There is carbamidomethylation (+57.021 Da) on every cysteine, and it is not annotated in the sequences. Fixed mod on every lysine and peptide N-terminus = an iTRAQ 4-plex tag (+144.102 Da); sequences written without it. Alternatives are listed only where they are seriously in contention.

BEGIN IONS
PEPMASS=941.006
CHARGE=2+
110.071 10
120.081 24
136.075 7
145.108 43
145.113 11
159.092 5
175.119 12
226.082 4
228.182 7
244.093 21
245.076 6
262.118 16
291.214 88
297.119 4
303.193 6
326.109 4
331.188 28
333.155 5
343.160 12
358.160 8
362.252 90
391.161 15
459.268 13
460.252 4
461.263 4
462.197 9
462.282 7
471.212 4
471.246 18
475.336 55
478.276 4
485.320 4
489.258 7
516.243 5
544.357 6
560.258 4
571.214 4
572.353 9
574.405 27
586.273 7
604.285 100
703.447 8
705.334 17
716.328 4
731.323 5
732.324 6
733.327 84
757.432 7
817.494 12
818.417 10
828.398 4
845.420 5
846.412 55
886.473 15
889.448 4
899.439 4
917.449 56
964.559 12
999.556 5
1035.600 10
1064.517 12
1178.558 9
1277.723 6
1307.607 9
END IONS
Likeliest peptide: WGTDELAFNEVLAK (99%)
Explained intensity: 85%; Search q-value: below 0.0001; From protein: Annexin A13 (Anxa13, Q99JG3); Protein positions: 187-200; Neutral mass: 1879.997 Da
Annotation: 120.08 Imm-F, 145.11 intact tag, 159.09 Imm-W, 226.08 internal-NE-H2O, 244.09 internal-NE, 245.08 internal-DE, 262.12 internal-FN, 291.21 y_1+, 303.19 a_1+, 331.19 b_1+, 333.16 internal-AFN, 343.16 internal-NEV, 358.16 internal-DEL, 362.25 y_2+, 391.16 internal-FNE, 461.26 a_3+, 462.20 internal-AFNE, 471.25 b_3-H2O+, 475.34 y_3+, 489.26 b_3+, 574.41 y_4+, 586.27 b_4-H2O+, 604.29 b_4+, 703.45 y_5+, 705.33 a_5+, 733.33 b_5+, 817.49 y_6+, 818.42 a_6+, 828.40 b_6-H2O+, 846.41 b_6+, 889.45 a_7+, 899.44 b_7-H2O+, 917.45 b_7+, 964.56 y_7+, 1035.60 y_8+, 1064.52 b_8+, 1178.56 b_9+, 1277.72 y_10+, 1307.61 b_10+

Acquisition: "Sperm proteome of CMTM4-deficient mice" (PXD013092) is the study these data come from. The origin of the sample is Mus musculus. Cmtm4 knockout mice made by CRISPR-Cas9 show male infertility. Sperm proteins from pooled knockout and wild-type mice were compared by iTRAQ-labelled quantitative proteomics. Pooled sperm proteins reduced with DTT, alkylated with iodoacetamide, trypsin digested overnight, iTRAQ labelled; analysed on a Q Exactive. Recorded for this sample: material: sperm; itraq mix: Cmtm4 knockout and wild type. enzyme=trypsin. MS/MS acquired on Q Exactive.